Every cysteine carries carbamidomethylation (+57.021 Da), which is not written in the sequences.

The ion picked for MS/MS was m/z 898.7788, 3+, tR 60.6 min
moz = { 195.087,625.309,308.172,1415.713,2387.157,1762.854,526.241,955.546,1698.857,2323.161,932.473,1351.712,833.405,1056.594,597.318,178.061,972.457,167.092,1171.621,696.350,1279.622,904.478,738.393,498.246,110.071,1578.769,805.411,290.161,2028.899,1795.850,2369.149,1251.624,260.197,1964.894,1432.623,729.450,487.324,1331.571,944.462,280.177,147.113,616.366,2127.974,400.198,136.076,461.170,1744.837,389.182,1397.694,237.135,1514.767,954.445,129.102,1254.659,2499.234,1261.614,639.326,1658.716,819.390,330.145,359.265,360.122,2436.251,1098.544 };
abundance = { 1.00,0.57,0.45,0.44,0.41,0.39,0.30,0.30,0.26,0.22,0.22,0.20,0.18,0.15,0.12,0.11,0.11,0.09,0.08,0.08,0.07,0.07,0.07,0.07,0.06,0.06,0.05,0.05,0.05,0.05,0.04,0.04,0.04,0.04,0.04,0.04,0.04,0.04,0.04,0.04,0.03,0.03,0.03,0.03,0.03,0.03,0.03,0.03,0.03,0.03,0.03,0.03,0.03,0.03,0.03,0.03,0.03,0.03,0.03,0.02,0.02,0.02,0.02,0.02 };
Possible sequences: {"GHIPGAYHVPSYPM[Oxidation]DTPELEQVLK": "99%"}
Modified residues: oxidation on M14
Formula: C122H184N30O37S
Mass error: -0.5 ppm
Intensity explained: 88%
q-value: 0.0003
Precursor neutral mass: 2693.315 Da
Order taken from the database: G1-H2, P4-Y7, P10-S11, P13-M14, P17-E18
Marked peaks: immonium H (110.071), y1-H2O (129.102), immonium Y (136.076), y1 (147.113), a2 (167.092), b2 (195.087), int(HV) (237.135), y2 (260.197), a3 (280.177), b3-H2O (290.161), b3 (308.172), y3 (359.265), int(PM[Oxidation]D) (360.122), int(PGAY) (389.182), int(YHV) (400.198), int(PM[Oxidation]DT) (461.170), y4 (487.324), int(PGAYH) (526.241), y5 (616.366), int(PGAYHV) (625.309), b7 (696.350), y6 (729.450), a8 (805.411), b8 (833.405), a9 (904.478), b9 (932.473), y8 (955.546), y9 (1056.594), b11-H2O (1098.544), y10 (1171.621), a12 (1251.624), y11-CH4SO (1254.659), b12-H2O (1261.614), b12 (1279.622), y12-CH4SO (1351.712), y12-H2O (1397.694), y12 (1415.713), y13-CH4SO (1514.767), y13 (1578.769), y15-CH4SO (1698.857), y15-H2O (1744.837), y15 (1762.854), y21-CH4SO (2323.161), y21-H2O (2369.149), y21 (2387.157), y22-CH4SO (2436.251)

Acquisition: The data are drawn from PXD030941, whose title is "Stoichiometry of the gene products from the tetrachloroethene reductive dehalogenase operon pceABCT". Proteins were subjected to digestion with trypsin. Analysis was carried out on Orbitrap Exploris 480.